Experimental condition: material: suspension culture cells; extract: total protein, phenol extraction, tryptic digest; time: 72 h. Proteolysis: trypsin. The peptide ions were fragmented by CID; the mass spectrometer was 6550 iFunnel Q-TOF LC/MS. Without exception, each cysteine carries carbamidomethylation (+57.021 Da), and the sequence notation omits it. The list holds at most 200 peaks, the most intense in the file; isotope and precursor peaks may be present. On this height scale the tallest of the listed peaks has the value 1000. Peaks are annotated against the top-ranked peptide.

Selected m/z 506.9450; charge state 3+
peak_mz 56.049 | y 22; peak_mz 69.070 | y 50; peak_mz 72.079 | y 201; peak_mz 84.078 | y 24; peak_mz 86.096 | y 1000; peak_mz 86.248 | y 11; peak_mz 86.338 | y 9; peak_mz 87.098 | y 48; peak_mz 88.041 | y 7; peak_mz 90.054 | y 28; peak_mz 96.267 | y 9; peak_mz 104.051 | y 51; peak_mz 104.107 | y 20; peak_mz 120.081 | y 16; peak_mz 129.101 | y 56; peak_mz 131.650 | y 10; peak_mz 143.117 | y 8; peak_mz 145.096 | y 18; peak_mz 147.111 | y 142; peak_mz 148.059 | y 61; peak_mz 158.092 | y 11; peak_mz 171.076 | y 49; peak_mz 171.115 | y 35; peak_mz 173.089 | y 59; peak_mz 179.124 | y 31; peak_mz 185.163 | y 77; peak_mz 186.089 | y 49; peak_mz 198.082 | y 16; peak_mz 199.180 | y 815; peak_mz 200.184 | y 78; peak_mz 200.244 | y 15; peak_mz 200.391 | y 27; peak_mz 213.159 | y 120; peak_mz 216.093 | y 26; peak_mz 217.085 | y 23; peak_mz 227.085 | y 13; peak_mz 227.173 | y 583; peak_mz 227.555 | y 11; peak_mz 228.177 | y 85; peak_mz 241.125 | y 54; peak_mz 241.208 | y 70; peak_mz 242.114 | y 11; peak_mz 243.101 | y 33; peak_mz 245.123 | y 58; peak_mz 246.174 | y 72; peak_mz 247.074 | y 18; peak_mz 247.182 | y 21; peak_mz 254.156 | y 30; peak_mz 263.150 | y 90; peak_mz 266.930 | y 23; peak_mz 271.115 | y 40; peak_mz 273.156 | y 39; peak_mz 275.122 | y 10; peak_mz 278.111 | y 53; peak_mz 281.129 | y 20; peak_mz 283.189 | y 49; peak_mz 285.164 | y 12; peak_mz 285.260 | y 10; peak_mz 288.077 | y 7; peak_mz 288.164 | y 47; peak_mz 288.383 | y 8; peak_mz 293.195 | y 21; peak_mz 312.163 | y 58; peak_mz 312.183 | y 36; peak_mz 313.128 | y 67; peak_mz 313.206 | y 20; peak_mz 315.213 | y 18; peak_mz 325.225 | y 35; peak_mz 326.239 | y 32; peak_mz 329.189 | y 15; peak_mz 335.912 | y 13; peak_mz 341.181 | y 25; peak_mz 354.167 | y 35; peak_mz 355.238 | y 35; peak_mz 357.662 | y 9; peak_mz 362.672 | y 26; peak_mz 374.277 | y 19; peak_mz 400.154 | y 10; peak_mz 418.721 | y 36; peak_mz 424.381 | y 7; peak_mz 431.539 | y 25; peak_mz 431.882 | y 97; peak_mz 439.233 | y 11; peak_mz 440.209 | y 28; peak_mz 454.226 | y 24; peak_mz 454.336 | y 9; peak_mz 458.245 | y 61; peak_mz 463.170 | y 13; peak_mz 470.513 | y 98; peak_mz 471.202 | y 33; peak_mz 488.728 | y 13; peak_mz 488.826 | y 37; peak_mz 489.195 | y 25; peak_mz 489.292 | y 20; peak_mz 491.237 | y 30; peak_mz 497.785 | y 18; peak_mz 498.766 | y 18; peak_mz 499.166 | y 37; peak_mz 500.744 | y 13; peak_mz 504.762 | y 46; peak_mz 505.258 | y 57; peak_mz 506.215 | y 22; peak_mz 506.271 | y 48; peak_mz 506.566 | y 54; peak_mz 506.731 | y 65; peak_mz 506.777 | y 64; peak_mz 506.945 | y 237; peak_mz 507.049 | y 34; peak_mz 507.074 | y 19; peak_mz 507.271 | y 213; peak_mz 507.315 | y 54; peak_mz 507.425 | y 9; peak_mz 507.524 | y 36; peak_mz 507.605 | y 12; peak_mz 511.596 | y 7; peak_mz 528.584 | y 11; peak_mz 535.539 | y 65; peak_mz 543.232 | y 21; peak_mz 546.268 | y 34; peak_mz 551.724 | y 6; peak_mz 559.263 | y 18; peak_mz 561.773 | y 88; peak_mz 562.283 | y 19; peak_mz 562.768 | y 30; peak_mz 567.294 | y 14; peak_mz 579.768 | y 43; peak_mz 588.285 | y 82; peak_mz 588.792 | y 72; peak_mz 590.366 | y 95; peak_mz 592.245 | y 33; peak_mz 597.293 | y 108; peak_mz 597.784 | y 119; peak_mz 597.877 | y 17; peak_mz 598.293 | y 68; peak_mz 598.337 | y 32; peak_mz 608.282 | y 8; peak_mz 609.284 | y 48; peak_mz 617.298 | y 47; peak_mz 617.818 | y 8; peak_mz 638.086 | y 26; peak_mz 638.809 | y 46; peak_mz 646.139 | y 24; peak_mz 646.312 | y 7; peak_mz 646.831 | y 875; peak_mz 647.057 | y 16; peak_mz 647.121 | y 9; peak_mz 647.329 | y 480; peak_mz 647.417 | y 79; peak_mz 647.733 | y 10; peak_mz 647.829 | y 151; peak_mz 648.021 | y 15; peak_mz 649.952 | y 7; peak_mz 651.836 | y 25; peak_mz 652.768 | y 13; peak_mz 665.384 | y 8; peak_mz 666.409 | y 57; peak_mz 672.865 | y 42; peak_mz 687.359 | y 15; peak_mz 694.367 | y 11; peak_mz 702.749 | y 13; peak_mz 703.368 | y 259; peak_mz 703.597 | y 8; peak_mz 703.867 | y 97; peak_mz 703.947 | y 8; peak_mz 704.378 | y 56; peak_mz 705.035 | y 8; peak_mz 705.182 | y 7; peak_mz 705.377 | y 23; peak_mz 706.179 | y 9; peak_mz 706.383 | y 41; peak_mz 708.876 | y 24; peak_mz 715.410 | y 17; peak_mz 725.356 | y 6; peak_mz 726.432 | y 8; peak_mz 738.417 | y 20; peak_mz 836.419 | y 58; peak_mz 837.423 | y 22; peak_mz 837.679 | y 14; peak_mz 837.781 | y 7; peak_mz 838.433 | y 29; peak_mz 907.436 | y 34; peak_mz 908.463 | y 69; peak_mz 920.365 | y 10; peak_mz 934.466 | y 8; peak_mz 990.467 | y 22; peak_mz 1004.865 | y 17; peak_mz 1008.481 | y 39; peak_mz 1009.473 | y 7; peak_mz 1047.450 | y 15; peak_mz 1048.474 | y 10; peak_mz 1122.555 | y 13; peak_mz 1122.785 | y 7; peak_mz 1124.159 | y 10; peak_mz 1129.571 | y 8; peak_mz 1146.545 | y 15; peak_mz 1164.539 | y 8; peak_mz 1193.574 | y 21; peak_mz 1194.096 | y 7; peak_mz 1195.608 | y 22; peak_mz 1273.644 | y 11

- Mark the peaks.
  m/z 72.079: V immonium
m/z 86.096: L/I immonium
m/z 87.098: L/I immonium M+1
m/z 104.051: M immonium
m/z 129.101: y1-H2O
m/z 147.111: y1
m/z 185.163: int. LV-CO
m/z 199.180: a2
m/z 200.184: a2 M+1
m/z 213.159: int. LV
m/z 227.173: b2
m/z 228.177: b2 M+1
m/z 247.074: int. MD
m/z 326.239: b3
m/z 374.277: y3
m/z 418.721: y7^2
m/z 454.226: y8^2
m/z 489.292: y4
m/z 504.762: y9^2
m/z 506.945: precursor^3
m/z 561.773: y10^2
m/z 588.285: y11-H2O^2
m/z 588.792: y11-H2O^2 M+1
m/z 597.293: y11^2
m/z 646.831: y12^2
m/z 647.329: y12^2 M+1
m/z 647.829: y12^2 M+2
m/z 665.384: b7-H2O
m/z 687.359: y6-H2O
m/z 694.367: y13-H2O^2
m/z 703.368: y13^2
m/z 703.867: y13^2 M+1
m/z 836.419: y7
m/z 837.423: y7 M+1
m/z 907.436: y8
m/z 1008.481: y9
m/z 1122.555: y10
m/z 1193.574: y11
m/z 1273.644: b12

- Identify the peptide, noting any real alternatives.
  ILVANTAMDTDKVK (0.99)

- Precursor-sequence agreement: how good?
  Taking 506.9447 as the calculated m/z, the error equals +0.6 ppm.

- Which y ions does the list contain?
  y1, y3, y4, y7, y8, y9, y10, y11, y12 and y13.

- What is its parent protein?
  CCT-beta (L484_013099, W9RQ71, Morus notabilis), residues 733 to 746 (shared; other genes: 1).